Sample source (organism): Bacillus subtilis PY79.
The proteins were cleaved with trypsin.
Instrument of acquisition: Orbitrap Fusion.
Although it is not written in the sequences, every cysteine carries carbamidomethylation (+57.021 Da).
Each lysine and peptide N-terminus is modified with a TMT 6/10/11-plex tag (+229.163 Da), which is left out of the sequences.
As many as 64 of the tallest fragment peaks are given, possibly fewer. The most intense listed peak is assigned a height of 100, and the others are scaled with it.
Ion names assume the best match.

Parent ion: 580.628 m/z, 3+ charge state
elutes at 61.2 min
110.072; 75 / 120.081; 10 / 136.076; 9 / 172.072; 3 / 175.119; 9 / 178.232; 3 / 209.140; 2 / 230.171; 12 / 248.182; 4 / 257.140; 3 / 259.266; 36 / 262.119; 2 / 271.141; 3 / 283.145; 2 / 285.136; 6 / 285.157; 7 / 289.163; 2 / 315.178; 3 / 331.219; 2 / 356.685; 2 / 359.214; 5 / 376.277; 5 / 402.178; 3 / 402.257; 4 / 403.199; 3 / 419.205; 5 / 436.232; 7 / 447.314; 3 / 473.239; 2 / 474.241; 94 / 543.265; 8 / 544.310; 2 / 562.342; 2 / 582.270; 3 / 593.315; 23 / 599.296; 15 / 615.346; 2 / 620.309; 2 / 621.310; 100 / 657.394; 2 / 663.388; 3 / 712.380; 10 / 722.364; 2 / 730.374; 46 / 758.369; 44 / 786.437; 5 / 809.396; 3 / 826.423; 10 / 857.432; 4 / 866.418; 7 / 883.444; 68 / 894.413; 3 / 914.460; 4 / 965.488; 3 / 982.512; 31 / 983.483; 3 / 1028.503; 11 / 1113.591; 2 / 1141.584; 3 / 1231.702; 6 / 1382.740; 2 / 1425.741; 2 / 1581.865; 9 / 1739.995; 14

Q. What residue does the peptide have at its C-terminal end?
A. R, that is, arginine.

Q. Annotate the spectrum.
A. 110.072 H immonium, 120.081 F immonium, 136.076 Y immonium, 172.072 internal GN, 175.119 y1, 230.171 whole tag, 257.140 internal FH-CO, 262.119 internal FN, 271.141 internal VGN, 285.136 internal FH, 285.157 internal GNL, 289.163 y2, 331.219 a1, 359.214 b1, 419.205 y3-NH3, 436.232 y3, 474.241 b2, 582.270 y4-NH3, 593.315 a3, 599.296 y4, 621.310 b3, 712.380 y5, 730.374 a4, 758.369 b4, 809.396 y6-NH3, 826.423 y6, 857.432 b5, 866.418 y7-NH3, 883.444 y7, 914.460 b6, 965.488 y8-NH3, 982.512 y8, 1028.503 b7, 1113.591 a8, 1141.584 b8

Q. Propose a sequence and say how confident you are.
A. EDFHVGNLYFNR
Posterior probability: 0.99

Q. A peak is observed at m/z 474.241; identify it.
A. m/z 474.241 is due to b2, that is, the first 2 residues (ED), charge 1+.